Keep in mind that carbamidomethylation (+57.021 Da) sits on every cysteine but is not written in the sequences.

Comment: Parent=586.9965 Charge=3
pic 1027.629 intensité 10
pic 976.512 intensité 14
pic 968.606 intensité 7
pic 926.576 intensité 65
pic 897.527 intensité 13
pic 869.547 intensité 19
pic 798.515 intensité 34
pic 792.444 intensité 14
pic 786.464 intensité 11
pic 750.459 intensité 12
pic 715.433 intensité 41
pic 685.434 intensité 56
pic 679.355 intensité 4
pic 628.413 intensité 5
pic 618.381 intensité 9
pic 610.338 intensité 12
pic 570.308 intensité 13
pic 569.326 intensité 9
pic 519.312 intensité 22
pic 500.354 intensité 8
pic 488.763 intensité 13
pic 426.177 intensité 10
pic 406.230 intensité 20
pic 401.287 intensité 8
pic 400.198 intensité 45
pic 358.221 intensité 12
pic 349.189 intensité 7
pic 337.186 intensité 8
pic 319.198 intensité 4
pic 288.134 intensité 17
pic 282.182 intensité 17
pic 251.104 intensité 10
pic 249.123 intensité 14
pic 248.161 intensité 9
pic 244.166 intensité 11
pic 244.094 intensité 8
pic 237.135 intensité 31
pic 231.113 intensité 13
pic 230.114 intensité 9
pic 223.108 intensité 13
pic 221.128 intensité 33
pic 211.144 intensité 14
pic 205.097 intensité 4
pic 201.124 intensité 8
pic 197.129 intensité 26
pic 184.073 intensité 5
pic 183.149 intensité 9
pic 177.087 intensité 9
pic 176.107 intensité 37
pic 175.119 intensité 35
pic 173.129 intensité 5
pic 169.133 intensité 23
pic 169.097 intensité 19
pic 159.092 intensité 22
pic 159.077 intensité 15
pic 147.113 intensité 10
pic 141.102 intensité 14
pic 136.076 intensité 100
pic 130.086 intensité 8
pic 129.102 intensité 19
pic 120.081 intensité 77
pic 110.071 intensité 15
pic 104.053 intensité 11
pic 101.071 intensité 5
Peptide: VHYPLISYAPVISATK (secure, 99%)
Elemental formula: C84H131N19O22
Calculated mass: 1757.9716 Da
Matched intensity: 32%
Bond coverage: 10 of 15
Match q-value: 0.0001
Protein match: Tubulin alpha-A chain (tba-1, P38668)
Location: 266-281
Organism: Neurospora crassa
Identified fragments: 136.076 is imm Y; 400.198 is b3; 715.433 is y7; 237.135 is b2; 519.312 is y5; 406.230 is y4; 129.102 is y1-H2O; 110.071 is imm H; 792.444 is b7-H2O; 610.338 is b5; 358.221 is y7++; 147.113 is y1; 618.381 is y6; 248.161 is y2; 569.326 is int(PVISAT); 130.086 is y1-NH3; 319.198 is y3

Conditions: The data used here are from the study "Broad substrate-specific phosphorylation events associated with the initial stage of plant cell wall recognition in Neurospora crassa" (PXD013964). The sample was taken from Neurospora crassa. Experimental condition: strain: FGSC 2489; genotype: wild type; medium: Vogel's salts, pre-grown on 2% sucrose; treatment: glucomannodextrins; dose: 2 mM; time: 2 minute. Protease: trypsin. Measured on Q Exactive.